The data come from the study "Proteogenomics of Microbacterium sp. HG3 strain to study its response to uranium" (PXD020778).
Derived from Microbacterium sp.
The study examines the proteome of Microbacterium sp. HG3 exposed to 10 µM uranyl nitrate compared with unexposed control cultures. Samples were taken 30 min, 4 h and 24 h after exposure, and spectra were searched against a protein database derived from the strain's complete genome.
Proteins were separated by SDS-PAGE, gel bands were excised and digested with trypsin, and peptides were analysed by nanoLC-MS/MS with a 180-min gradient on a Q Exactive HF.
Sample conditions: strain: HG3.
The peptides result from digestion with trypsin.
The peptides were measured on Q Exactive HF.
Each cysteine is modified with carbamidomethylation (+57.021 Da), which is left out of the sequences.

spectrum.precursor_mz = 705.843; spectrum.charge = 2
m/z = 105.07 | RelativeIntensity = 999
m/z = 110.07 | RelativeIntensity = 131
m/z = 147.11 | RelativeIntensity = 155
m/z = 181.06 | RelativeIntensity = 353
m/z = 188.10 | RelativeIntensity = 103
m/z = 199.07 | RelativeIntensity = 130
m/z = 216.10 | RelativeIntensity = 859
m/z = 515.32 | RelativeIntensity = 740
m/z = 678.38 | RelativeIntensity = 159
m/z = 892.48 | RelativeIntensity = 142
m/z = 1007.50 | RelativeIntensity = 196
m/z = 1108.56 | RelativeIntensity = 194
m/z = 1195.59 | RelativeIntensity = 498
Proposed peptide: SQSTN[Deamidated]DVYPTAVK
Estimated probability: 99%
Theoretical neutral mass: 1409.6674 Da; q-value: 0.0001; Order taken from the database: S1-Q2, D6-V7, P9-V12
Labelled peaks:
147.11 → y(1)
188.10 → a(2)
199.07 → b(2)-NH3
216.10 → b(2)
515.32 → y(5)
678.38 → y(6)
892.48 → y(8)
1007.50 → y(9)
1108.56 → y(10)
1195.59 → y(11)